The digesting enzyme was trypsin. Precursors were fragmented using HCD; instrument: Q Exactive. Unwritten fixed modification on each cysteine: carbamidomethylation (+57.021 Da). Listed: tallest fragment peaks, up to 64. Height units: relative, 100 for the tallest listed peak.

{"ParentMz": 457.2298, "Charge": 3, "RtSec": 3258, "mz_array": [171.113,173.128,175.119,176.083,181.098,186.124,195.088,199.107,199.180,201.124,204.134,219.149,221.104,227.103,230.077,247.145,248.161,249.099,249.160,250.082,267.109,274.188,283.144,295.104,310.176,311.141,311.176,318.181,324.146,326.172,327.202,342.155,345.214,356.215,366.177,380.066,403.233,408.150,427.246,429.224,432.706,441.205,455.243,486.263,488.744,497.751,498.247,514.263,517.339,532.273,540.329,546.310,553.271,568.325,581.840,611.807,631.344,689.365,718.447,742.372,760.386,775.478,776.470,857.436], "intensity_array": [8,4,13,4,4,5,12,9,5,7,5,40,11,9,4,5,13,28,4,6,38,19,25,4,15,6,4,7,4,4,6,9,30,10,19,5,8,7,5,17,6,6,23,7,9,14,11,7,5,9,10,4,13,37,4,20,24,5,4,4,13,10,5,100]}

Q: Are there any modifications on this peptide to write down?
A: No modification to report.

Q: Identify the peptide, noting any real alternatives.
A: FVEHPEVEEVR
Chance of being right: 99%

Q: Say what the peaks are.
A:
y1	175.12
internal-PE-CO	199.11
a2	219.15
internal-PE	227.10
b2	247.15
internal-EH-H2O	249.10
internal-EH	267.11
y2	274.19
internal-PEV	326.17
internal-VEH	366.18
y3	403.23
y7++	429.22
y8-H2O++	488.74
y8++	497.75
y4-H2O	514.26
y4	532.27
y9-H2O++	553.27
y10++	611.81
y5	631.34
y6-H2O	742.37
y6	760.39
y7	857.44
Another precursor seems to contribute: HGFLIPTK, 2+, precursor 456.77. Ions: b2 195.09, y2 248.16, b3 342.16, y3 345.21, b4 455.24, b5 568.33, y6 718.45, y7 775.48